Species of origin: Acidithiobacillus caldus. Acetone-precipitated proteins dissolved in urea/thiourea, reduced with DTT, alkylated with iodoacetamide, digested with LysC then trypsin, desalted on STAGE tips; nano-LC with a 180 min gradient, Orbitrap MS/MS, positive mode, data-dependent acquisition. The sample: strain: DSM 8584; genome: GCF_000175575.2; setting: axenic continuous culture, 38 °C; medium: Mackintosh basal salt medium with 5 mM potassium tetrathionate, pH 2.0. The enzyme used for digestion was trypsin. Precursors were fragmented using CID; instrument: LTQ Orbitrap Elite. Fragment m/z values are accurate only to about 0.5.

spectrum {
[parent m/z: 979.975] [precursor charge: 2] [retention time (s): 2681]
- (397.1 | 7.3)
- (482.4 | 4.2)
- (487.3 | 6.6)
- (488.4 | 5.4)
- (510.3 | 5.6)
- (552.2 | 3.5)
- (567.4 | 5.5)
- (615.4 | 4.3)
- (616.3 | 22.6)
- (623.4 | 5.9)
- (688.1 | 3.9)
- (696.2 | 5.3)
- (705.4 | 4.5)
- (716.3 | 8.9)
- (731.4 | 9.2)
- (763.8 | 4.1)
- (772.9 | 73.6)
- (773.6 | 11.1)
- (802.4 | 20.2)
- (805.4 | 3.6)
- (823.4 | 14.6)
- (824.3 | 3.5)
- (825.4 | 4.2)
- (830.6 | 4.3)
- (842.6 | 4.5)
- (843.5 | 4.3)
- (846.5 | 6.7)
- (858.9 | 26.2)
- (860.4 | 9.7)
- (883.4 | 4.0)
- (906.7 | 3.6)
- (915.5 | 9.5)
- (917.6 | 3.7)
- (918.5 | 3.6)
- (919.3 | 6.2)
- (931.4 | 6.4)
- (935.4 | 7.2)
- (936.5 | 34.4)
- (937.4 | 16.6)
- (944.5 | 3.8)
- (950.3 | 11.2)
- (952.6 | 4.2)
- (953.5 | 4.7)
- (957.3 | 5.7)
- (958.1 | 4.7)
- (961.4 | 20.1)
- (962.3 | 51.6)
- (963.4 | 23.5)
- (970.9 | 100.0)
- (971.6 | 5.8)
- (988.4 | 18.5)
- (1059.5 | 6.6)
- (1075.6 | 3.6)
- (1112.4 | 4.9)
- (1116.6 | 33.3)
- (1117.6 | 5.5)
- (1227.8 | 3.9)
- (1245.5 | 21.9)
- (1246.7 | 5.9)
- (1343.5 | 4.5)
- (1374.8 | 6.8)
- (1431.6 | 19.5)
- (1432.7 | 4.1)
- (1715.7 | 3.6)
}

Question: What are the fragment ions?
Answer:
b4-H2O 397.1
y4 487.3
b5-H2O 510.3
b6-H2O 567.4
y5 616.3
y12 2+ 623.4
b7-H2O 696.2
y14 2+ 716.3
y6 731.4
y15 2+ 772.9
y7 802.4
b8-H2O 825.4
y16 2+ 830.6
y17 2+ 858.9
b9-NH3 883.4
y18 2+ 915.5
y8 931.4
b10-H2O 953.5
precursor-H2O 2+ 970.9
y9 988.4
y10 1059.5
y11 1116.6
y11 iso1 1117.6
y12 1245.5
y12 iso1 1246.7
b14 1343.5
y14 1431.6
y14 iso1 1432.7

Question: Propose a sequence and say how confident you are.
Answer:
1. ELGDLGEEGAGEADELARK (prob. 99%)

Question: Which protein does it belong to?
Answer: Lon protease (lon, A0A1E7YVH2), residues 249 to 267.

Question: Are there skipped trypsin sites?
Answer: The chain stayed uncut after R18, which makes 1.